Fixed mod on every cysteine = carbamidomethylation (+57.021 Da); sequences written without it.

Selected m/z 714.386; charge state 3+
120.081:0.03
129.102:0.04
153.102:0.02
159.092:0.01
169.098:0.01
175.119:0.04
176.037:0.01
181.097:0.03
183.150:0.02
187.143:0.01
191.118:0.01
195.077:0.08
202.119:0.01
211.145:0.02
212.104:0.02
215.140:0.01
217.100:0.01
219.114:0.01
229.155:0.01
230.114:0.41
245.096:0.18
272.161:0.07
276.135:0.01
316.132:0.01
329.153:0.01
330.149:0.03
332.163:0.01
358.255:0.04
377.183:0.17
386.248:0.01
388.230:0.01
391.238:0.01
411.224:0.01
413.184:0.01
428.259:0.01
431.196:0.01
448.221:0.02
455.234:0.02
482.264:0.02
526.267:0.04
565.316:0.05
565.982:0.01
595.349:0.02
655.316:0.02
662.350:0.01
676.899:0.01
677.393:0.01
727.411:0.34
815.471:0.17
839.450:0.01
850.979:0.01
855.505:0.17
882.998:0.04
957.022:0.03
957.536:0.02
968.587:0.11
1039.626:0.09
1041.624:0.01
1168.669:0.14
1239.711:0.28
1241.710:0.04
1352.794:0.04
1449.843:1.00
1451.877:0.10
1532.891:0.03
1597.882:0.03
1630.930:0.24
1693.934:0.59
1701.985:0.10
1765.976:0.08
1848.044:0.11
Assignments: y1 (175.119) | y3 (388.230) | y6 (727.411) | y7 (855.505) | y7 2+ (428.259) | y8 (968.587) | y9 (1039.626) | y10 (1168.669) | y11 (1239.711) | y12 (1352.794) | y12 2+ (676.899) | y13 (1449.843) | y15 (1693.934) | b2 (230.114) | b3 (377.183) | b4 (448.221) | y14-CH4SO (1532.891) | y17-CH4SO (1848.044) | b2-H2O (212.104) | b4-NH3 (431.196) | a2 (202.119) | int(AP) (169.098) | int(PI-CO) (183.150) | int(FA-CO) (191.118) | int(PI) (211.145) | int(PM[Oxidation]-CO) (217.100) | int(FA) (219.114) | int(PM[Oxidation]) (245.096) | int(QF) (276.135) | int(APM[Oxidation]) (316.132) | int(PIAE) (411.224) | int(APM[Oxidation]P) (413.184) | int(PM[Oxidation]PI) (455.234) | int(PIAEA) (482.264) | int(PM[Oxidation]PIA) (526.267) | int(PIAEAI) (595.349) | int(PM[Oxidation]PIAE) (655.316) | F immonium (120.081)
Proposed peptide: TQFAPM[Oxidation]PIAEAIKPLENVR
Match probability: 0.99
Modified residues: oxidation on M6 | Matched intensity: 74% | Bond coverage: 13 of 18 | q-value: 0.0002 | Taxon: Trichoplusia ni | Order not shown by the fragments: T1-Q2, P5-M6, P14-E16, N17-V18

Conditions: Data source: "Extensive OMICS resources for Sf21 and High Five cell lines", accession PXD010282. Species in the dataset: Spodoptera frugiperda and Trichoplusia ni. Experimental condition: strain: High Five; material: cells; extract: tryptic peptides, high pH reversed-phase prefractionated; method: MaxQuant Andromeda peak list, HCD FTMS. Protease used: trypsin. Peaks come from MaxQuant's processed lists, in which most multiply charged fragments are given as 1+.